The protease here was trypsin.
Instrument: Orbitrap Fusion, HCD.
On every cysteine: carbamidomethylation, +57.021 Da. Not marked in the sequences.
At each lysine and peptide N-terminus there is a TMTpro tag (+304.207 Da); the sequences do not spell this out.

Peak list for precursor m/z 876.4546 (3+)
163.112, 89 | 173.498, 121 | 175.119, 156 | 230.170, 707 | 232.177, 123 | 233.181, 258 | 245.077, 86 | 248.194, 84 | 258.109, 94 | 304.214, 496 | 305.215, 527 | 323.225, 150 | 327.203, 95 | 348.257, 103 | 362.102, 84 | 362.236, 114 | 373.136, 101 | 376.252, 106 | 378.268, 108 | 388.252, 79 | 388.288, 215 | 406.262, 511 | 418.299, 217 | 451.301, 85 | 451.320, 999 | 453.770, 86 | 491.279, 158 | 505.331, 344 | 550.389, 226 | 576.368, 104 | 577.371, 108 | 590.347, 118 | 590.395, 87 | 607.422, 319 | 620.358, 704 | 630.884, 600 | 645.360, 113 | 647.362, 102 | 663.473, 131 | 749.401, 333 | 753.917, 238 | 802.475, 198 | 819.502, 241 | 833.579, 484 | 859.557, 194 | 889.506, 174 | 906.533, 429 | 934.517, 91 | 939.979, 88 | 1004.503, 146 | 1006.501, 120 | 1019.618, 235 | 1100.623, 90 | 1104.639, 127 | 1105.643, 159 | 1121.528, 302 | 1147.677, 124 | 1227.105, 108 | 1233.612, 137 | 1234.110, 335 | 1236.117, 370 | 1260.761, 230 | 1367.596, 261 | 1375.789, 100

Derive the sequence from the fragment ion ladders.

The neutral mass of the precursor (m/z 876.4546, 3+) is 2626.342 Da.

y series, read from the C-terminus, beginning at water plus a proton (19.018):
y1 451.320: +432.302 = K(+304.21)
y2 607.422: +156.102 = R
y4 819.502: +212.080 = possibly D + P
y5 906.533: +87.031 = S
y6 1019.618: +113.085 = L/I
y7 1147.677: +128.059 = Q
y8 1260.761: +113.084 = L/I
y9 1375.789: +115.028 = D
Step from the final y ion to the whole peptide (MH+): 1251.56 = a gap, left open

For the b series, read from the N-terminus and start from a proton (1.007):
b1 406.262: +405.255 = T with the terminal +304.21
b2 505.331: +99.069 = V
b3 620.358: +115.027 = D
b4 749.401: +129.043 = E
b6 1006.501: +257.100 = possibly A + W, or C(+57.02) + P, or E + Q
b7 1121.528: +115.027 = D
b9 1367.596: +246.068 = possibly D + M

b 1121.528 plus y 1375.789 differs from the neutral mass plus two protons by 131.04 = M

So far the sequence reads TVDE(257.100 Da)DMDLQLS(212.080 Da)RK, with masses in place of the unread parts. Read L as L or I.

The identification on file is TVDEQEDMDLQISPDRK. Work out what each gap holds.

257.100 = QE (calculated 257.101)
212.080 = PD (calculated 212.080)
The peptide's calculated mass is 2626.341 Da.

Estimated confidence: almost certain
Marked peaks: 451.320 is y(1)+, 607.422 is y(2)+, 304.214 is y(2)++, 819.502 is y(4)+, 906.533 is y(5)+, 453.770 is y(5)++, 1019.618 is y(6)+, 1147.677 is y(7)+, 1260.761 is y(8)+, 630.884 is y(8)++, 1375.789 is y(9)+, 753.917 is y(10)++, 939.979 is y(13)++, 1004.503 is y(14)++, 406.262 is b(1)+, 505.331 is b(2)+, 620.358 is b(3)+, 749.401 is b(4)+, 1006.501 is b(6)+, 1121.528 is b(7)+, 1367.596 is b(9)+, 590.395 is y(2)-NH3+, 802.475 is y(4)-NH3+, 889.506 is y(5)-NH3+, 378.268 is a(1)+, 245.077 is internal DE, 258.109 is internal EQ, 362.102 is internal DMD, 373.136 is internal DEQ, 305.215 is whole tag